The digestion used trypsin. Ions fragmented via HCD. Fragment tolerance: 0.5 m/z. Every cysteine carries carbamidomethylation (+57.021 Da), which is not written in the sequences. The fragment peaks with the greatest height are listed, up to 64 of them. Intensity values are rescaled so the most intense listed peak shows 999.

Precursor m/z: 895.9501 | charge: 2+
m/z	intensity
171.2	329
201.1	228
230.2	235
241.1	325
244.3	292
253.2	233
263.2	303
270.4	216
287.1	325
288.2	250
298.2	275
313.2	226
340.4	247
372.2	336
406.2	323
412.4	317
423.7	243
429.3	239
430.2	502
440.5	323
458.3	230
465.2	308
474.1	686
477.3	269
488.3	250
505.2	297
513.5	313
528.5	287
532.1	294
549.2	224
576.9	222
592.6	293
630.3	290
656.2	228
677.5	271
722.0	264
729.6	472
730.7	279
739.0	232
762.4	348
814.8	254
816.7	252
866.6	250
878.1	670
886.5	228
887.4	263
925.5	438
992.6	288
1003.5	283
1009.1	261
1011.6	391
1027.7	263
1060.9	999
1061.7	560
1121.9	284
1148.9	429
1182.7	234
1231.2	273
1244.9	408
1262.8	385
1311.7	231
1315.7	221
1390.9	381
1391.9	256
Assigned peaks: 201.1 [b2], 244.3 [y2-18], 270.4 [b3-18], 440.5 [b5-18], 458.3 [b5], 816.7 [y8], 887.4 [prec-18^2], 1060.9 [y10], 1061.7 [y10 M+1], 1262.8 [y12], 1315.7 [y13-18], 1390.9 [y14], 1391.9 [y14 M+1]
Best hit: EASLGADSPFGEGVLVSR
Assignment confidence: secure, 99%
Mods: none
Precursor error: +0.6 ppm
Bond coverage: 6 of 17
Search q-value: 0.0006
Taxon: Deinococcus radiodurans
Order taken from the database: E1-A2, S3-L4, D7-S8, P9-F10, G11-R18